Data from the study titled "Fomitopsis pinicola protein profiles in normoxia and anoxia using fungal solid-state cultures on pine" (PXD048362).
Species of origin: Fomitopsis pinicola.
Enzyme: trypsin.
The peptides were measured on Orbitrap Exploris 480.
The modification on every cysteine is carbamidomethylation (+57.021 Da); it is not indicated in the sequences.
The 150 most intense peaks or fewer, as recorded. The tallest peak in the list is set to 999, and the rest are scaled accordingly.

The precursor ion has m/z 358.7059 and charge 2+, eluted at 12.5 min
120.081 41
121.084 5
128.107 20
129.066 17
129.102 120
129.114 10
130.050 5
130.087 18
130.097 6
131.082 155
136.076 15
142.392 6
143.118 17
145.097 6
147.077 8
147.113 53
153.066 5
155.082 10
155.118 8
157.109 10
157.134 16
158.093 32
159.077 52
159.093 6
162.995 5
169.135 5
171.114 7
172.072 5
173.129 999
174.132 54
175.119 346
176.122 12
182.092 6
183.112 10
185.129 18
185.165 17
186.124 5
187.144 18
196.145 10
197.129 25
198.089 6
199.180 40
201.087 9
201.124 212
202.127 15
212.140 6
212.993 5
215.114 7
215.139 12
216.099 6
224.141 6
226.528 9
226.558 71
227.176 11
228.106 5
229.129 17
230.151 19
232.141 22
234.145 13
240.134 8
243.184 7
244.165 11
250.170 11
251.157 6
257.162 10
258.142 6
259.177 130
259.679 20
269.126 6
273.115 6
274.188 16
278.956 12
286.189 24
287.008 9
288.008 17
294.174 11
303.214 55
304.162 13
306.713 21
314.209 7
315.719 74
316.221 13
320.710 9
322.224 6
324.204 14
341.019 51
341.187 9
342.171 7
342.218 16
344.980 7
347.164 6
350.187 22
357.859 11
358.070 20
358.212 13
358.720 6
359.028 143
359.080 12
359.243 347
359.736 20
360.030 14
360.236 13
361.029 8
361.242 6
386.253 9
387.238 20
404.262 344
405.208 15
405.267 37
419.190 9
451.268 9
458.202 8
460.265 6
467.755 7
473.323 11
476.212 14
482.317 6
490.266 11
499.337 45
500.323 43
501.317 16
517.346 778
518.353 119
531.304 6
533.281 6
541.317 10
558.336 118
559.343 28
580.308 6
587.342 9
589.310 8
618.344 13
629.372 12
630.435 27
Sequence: SAGNIVR
ID confidence: good
Not ruled out: none
Mods: none; Calculated monoisotopic mass: 715.3977 Da; Error: -0.6 ppm; Bonds covered: 5 of 6; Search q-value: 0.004; Measured neutral mass: 715.397 Da; Order not fixed by the main ion series: N4-I5
Marked peaks: Imm-R = 129.11 | a2 = 131.08 | y1-H2O = 157.11 | y1-NH3 = 158.09 | b2 = 159.08 | y1 = 175.12 | y1 13C = 176.12 | b3-H2O = 198.09 | b3 = 216.10 | y2-NH3 = 257.16 | y2 = 274.19 | y4 = 501.32 | y5 = 558.34 | y5 13C = 559.34 | y6 = 629.37